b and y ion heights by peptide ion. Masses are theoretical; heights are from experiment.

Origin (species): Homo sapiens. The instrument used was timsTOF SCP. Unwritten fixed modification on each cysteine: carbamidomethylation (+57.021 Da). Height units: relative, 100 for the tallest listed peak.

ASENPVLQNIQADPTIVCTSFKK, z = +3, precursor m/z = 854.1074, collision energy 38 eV
385.6969 20 y6²⁺
402.1619 79 b4
435.2311 100 y7²⁺
499.2147 40 b5
509.3082 75 y4
590.8234 82 y10²⁺
598.2831 57 b6
610.3559 52 y5
711.3672 57 b7
747.8847 66 y13²⁺
770.3865 55 y6
839.4258 9 b8
861.4482 68 y15²⁺
869.4550 53 y7
982.0195 97 y17²⁺
982.5390 34 y8
1080.0801 69 y19²⁺
1083.5867 54 y9
1180.6394 44 y10

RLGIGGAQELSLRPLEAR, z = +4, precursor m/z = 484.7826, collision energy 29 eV
246.1561 51 y2
313.1927 62 b7²⁺
327.2139 11 b3
375.1987 17 y3
440.2980 22 b4
471.2800 100 y8²⁺
497.3195 44 b5
527.8220 91 y9²⁺
554.3409 58 b6
585.3355 77 y5
592.3433 61 y10²⁺
625.3781 39 b7
676.3939 70 b13²⁺
741.4366 24 y6
753.4366 90 b8
881.5021 50 b17²⁺
890.5074 20 y17²⁺

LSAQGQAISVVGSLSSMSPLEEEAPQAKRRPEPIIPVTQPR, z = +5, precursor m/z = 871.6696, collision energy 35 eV
272.1605 50 b3
400.2191 47 b4
400.2303 44 y3
457.2405 18 b5
585.2991 41 b6
600.3464 77 y5
656.3362 50 b7
697.3992 32 y6
769.4203 59 b8
779.9625 100 y13²⁺
856.4523 37 b9
955.5208 44 b10
1020.6201 16 y9

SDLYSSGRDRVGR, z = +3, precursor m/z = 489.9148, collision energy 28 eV
244.1586 58 y4²⁺
316.1503 43 b3
331.2088 51 y3
379.7226 70 y6²⁺
451.7494 81 y8²⁺
479.2137 43 b4
487.3099 23 y4
495.2654 90 y9²⁺
569.2678 38 b10²⁺
576.7971 100 y10²⁺
602.3369 51 y5
618.8020 86 b11²⁺
633.3391 61 y11²⁺
690.8525 53 y12²⁺